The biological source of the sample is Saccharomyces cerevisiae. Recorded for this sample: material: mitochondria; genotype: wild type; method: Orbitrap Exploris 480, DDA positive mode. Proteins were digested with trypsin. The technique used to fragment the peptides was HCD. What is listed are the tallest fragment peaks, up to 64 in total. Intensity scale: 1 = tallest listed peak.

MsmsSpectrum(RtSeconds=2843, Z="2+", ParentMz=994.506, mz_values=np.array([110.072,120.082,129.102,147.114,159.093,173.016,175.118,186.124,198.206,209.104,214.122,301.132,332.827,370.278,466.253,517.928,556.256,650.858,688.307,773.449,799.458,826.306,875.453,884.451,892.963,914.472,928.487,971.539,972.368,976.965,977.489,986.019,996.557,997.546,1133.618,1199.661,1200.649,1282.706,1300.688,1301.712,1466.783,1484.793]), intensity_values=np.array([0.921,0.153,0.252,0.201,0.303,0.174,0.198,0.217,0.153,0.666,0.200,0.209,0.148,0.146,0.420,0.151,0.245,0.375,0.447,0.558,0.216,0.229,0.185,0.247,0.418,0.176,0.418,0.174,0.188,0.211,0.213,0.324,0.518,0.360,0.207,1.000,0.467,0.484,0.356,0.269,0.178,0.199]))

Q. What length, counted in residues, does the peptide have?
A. The peptide is 18 residues long.

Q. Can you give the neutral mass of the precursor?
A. Take the m/z, subtract 1.00728, multiply what remains by 2, and you get 1986.997 Da.

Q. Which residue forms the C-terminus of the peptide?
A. It is asparagine (N).

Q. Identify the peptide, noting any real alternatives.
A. HATRPPLPTLDTPSWNAN
Est. probability: 0.99
Alternative assignments: nothing close

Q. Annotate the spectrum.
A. immonium H (110.072); immonium W (159.093); b_2 (209.104); int. WN (301.132); b_4 (466.253); int. PSWNA (556.256); b_12(2+) (650.858); y_6 (688.307); b_7 (773.449); b_16-NH3(2+) (884.451); b_16(2+) (892.963); b_17(2+) (928.487); b_9 (971.539); b_11 (1199.661); b_12-H2O (1282.706); b_14-H2O (1466.783); b_14 (1484.793)

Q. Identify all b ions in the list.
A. b2, b4, b7, b9, b11, b12, b14, b16 and b17.

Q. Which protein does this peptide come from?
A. Acetolactate synthase small subunit, mitochondrial (ILV6, P25605), residues 40 to 57.